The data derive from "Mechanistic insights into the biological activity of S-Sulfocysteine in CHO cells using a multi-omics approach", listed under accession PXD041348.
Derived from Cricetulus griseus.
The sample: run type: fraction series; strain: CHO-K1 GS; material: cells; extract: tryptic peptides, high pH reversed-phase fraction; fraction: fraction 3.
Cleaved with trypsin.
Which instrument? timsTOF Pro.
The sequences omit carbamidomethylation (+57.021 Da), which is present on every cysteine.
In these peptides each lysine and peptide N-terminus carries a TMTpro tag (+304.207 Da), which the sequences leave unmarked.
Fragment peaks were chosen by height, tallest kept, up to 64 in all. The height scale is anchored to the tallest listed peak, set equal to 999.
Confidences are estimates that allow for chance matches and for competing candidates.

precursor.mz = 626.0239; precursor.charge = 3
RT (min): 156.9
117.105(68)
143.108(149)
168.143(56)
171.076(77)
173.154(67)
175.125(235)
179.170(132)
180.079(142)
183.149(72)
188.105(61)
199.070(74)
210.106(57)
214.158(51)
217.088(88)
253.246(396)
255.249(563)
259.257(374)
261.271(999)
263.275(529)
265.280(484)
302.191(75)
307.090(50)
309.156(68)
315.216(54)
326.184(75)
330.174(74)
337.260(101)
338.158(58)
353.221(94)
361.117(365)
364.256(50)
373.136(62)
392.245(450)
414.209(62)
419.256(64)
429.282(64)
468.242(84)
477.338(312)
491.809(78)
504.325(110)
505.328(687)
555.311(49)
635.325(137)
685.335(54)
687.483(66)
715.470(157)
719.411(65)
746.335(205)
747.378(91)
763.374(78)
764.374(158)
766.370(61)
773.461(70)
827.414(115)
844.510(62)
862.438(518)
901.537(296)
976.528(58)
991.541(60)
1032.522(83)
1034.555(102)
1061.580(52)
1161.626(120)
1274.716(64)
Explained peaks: 635.325 y5, 763.374 y6 +Q, 862.438 y7 +V, 392.245 b1 +S, 505.328 b2 +I, 715.470 b4 +PL, 844.510 b5 +E, 901.537 b6 +G, 309.156 y5-H2O^2, 364.256 a1, 477.338 a2
Shortlist:
* SIPLEGLVQSELMR, 99%
PTMs: only the fixed ones; Monoisotopic mass: 1875.0460 Da; Precursor mass error: +2.0 ppm; Intensity explained: 27%; Bond coverage: 8 of 13; Species: Cricetulus griseus; Measured neutral mass: 1875.050 Da